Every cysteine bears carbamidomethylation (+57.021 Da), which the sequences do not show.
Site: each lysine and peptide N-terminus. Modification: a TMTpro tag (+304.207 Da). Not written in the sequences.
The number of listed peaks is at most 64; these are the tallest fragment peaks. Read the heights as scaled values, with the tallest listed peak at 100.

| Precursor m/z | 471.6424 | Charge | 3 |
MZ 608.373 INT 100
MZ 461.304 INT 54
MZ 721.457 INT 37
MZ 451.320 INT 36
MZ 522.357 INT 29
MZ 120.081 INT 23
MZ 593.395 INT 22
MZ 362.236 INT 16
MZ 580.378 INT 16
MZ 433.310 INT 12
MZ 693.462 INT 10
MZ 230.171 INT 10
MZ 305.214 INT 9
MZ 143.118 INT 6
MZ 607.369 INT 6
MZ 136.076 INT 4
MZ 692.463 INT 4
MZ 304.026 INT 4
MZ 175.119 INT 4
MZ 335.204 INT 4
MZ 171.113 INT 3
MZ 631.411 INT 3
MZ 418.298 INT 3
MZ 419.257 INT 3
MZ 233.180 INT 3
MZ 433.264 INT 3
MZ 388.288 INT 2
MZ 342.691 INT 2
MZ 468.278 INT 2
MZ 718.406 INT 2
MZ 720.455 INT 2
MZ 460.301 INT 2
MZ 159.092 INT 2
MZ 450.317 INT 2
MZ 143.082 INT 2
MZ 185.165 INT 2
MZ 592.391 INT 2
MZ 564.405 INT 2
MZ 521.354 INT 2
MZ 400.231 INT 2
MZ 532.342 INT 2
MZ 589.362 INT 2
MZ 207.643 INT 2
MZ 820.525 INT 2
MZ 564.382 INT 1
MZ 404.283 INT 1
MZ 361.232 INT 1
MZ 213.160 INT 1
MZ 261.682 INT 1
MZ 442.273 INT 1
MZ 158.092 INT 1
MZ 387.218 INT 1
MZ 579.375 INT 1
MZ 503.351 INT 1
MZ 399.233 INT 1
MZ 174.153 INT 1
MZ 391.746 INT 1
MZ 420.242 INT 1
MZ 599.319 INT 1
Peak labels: 451.320 is y1 +K, 522.357 is y2 +A, 261.682 is y2^2, 593.395 is y3 +A, 692.463 is y4 +V, 362.236 is b1 +G, 461.304 is b2 +V, 608.373 is b3 +F, 721.457 is b4 +I, 820.525 is b5 +V, 433.310 is a2, 580.378 is a3, 693.462 is a4, 143.082 is int AA, 143.118 is int VA-CO, 171.113 is int VA, 185.165 is int IV-CO, 213.160 is int IV, 120.081 is immonium F, 305.214 is intact tag
Potential peptides: {"GVFIVAAK": "99%"}
Explained intensity: 81%; Bonds covered: 7 of 7; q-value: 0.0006; Species: Rattus norvegicus; Observed mass: 1411.905 Da; Stretches of unproven order: none

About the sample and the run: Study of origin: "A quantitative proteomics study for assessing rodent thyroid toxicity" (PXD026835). The sample was sourced from Rattus norvegicus. Male Wistar rats were fed the direct thyroid toxicant propylthiouracil or the indirect toxicant phenytoin at two doses for 2 or 4 weeks, or 4 weeks plus 2 weeks recovery, with vehicle-diet controls, to study thyroid toxicity by multi-omics. Liver and thyroid proteomes were measured in TMTpro 16-plex mixes, each combining treatment groups, controls and a pooled reference. The runs here are the two fractions of one liver TMT mix. Tissue lysed in RIPA buffer with inhibitors; SP3 digestion with trypsin; TMTpro 16-plex labelling; two fractions; nano-LC (UltiMate 3000, NanoMate ESI) on Q Exactive HF, top-15 data-dependent acquisition. Sample details: strain: Wistar (RjHan:WI), male; material: liver; fraction: 1. The proteins had been digested by trypsin. The instrument was Q Exactive HF, and the fragmentation method was HCD.